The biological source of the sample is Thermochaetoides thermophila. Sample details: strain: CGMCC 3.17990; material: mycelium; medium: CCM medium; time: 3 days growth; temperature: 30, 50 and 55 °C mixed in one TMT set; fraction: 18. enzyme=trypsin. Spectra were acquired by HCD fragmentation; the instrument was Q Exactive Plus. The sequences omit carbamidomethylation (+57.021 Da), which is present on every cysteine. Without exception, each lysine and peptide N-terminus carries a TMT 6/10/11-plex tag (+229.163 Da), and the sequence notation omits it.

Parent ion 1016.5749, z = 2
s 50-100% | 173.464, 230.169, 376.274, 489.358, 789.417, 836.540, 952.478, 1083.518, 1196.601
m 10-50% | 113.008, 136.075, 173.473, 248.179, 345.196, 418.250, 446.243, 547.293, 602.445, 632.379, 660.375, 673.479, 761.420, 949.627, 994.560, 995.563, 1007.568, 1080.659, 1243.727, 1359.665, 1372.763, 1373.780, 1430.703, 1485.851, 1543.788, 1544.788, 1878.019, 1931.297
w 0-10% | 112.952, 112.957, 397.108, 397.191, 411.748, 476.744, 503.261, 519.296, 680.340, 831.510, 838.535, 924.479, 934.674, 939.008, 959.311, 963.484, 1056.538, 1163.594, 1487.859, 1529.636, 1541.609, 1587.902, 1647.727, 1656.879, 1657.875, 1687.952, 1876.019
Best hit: DTTLEYMIYALLK, probability 0.99
Modifications: only the fixed ones | Mass error: -0.8 ppm | Backbone bonds with an ion: 12 of 12 | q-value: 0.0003 | Taxon: Chaetomium thermophilum | Neutral mass: 2031.135 Da
What each peak is: 376.27 y1; 489.36 y2; 602.45 y3; 673.48 y4; 836.54 y5; 949.63 y6; 1080.66 y7; 1243.73 y8; 1372.76 y9; 1485.85 y10; 1687.95 y12; 345.20 b1; 446.24 b2; 547.29 b3; 660.38 b4; 789.42 b5; 952.48 b6; 1083.52 b7; 1196.60 b8; 1359.67 b9; 1430.70 b10; 1543.79 b11; 1656.88 b12; 418.25 a2; 519.30 a3; 632.38 a4; 761.42 a5; 924.48 a6; 1007.57 parent-18(2+); 136.08 imm(Y); 230.17 whole tag; 1544.79 b11 M+1; 1657.88 b12 M+1